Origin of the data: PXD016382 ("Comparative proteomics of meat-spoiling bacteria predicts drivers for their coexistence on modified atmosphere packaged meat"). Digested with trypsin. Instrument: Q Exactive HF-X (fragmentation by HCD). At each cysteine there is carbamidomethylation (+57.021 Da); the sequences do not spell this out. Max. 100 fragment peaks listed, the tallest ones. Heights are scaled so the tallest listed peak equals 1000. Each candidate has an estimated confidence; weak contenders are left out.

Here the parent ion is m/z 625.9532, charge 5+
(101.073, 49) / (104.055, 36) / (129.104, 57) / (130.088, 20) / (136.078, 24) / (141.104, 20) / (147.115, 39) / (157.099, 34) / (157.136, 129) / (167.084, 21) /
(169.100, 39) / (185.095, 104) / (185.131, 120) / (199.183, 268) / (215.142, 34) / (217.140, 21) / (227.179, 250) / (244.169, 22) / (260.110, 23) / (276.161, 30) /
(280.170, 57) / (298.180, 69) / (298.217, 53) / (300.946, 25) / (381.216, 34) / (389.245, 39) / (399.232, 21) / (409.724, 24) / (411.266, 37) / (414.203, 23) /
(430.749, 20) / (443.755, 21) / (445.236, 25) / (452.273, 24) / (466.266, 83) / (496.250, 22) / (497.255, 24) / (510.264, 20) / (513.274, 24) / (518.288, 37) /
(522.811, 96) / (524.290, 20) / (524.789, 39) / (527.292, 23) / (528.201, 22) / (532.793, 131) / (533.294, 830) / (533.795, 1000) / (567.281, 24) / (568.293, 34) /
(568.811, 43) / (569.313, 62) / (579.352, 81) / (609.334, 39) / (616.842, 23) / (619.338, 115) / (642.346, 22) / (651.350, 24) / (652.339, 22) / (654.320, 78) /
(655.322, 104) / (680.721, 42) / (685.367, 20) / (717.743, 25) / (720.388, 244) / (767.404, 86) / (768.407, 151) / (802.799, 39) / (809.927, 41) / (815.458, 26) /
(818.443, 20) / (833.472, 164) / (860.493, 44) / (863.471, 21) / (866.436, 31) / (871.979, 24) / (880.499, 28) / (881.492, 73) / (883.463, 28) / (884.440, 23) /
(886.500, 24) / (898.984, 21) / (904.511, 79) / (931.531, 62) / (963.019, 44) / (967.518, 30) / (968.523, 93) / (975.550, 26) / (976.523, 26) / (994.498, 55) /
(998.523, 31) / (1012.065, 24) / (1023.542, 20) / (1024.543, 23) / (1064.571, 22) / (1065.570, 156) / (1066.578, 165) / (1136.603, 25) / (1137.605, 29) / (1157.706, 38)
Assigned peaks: 101.073: immonium Q; 129.104: y(1)-H2O+; 130.088: y(1)-NH3+; 136.078: immonium Y; 147.115: y(1)+; 199.183: a(2)+; 227.179: b(2)+; 276.161: y(2)+; 298.217: b(3)+; 389.245: y(3)+; 443.755: y(8)-H2O++; 445.236: internal LTTE; 466.266: b(8)++; 497.255: internal PYHV; 518.288: y(4)+; 522.811: b(9)++; 528.201: internal PADED; 579.352: b(10)++; 619.338: y(5)+; 717.743: b(19)+++; 720.388: y(6)+; 815.458: y(7)-H2O+; 833.472: y(7)+; 886.500: y(8)-H2O+; 904.511: y(8)+; 931.531: b(8)+; 975.550: y(9)+; 1012.065: b(18)++; 1157.706: b(10)+
Candidate: LLAPYHVHLIPIKPADEDQAALTTEIEK (secure, 99%)
Chemical formula: C143H229N35O43 | Matched intensity: 29% | Bond coverage: 15 of 27 | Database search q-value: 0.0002 | From protein: Proline--tRNA ligase (proS, A0A1D2LKE3) | Protein positions: 467-494 | Precursor neutral mass: 3124.730 Da
Probably co-isolated: IAPSILSADFSK/2 at m/z 624.85, with 185.131: b(2)+; 381.216: y(3)+; 496.250: y(4)+; 567.281: y(5)+; 654.320: y(6)+; 767.404: y(7)+; 967.518: y(9)+; 1064.571: y(10)+